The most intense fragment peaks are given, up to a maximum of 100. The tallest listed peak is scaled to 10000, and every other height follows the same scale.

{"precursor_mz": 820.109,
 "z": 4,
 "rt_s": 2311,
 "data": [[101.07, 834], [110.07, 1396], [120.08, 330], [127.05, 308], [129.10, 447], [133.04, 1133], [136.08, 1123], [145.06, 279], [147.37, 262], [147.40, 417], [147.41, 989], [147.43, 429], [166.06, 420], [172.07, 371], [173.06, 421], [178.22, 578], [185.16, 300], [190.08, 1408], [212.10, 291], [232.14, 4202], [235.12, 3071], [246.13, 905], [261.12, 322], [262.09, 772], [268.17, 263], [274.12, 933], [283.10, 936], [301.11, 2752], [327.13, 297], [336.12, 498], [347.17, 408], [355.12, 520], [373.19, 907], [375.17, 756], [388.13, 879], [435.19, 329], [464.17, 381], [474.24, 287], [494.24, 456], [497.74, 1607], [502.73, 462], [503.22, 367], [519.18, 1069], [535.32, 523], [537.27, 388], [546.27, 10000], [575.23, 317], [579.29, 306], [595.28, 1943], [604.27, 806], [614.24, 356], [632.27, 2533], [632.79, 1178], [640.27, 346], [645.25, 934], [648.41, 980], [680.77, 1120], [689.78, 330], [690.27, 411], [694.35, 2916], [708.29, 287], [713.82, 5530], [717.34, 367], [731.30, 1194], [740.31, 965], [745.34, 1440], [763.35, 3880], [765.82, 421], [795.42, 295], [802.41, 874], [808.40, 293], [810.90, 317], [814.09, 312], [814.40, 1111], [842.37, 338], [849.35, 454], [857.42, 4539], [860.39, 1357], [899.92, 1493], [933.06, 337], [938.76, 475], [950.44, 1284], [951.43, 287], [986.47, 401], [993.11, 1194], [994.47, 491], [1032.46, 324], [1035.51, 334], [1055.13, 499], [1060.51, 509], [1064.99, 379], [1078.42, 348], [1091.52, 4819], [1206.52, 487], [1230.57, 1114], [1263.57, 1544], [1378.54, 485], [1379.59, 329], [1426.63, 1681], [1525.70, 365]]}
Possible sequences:
1. N(+0.98)GQYGC(+57.02)HPYAGTATC(+57.02)LVYGDPHYVTFDGR	0.85
2. NGQ(+0.98)YGC(+57.02)HPYAGTATC(+57.02)LVYGDPHYVTFDGR	0.10
Same sequence; the site is what is uncertain.
Molecular formula: C144H201N39O46S2
Explained intensity: 73%
Bonds covered: 18 of 28
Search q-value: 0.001
Stretches of unproven order: N1-G2, G5-H7, P8-A10, G11-A13, C15-L16, G19-D20, G28-R29
Peak identities, assuming the first:
232.14	y2
347.17	y3
494.24	y4
595.28	y5
694.35	y6
857.42	y7
994.47	y8
497.74	y8++
1091.52	y9
546.27	y9++
1263.57	y11
1426.63	y12
713.82	y12++
1525.70	y13
763.35	y13++
899.92	y15++
950.44	y16++
1064.99	y19++
1230.57	y22++
938.76	y25+++
993.11	y26+++
173.06	b2
301.11	b3
464.17	b4
575.23	b10++
1378.54	b13
689.78	b13++
740.31	b14++
537.27	y9-H2O++
810.90	y14-H2O++
283.10	b3-H2O
645.25	b12-H2O++
680.77	b13-H2O++
731.30	b14-H2O++
145.06	a2
235.12	internal HP
246.13	internal C(+57.02)L-CO
261.12	internal PY
262.09	internal TC(+57.02)
274.12	internal C(+57.02)L
336.12	internal YGD
355.12	internal GC(+57.02)H
373.19	internal C(+57.02)LV
375.17	internal TC(+57.02)L
435.19	internal VYGD
474.24	internal TC(+57.02)LV
101.07	Imm-Q
110.07	Imm-H
120.08	Imm-F
133.04	Imm-C(cam)
136.08	Imm-Y
690.27	b13++ isotope

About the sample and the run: Acquired on Orbitrap Fusion ETD with HCD. Material: synthetic peptides.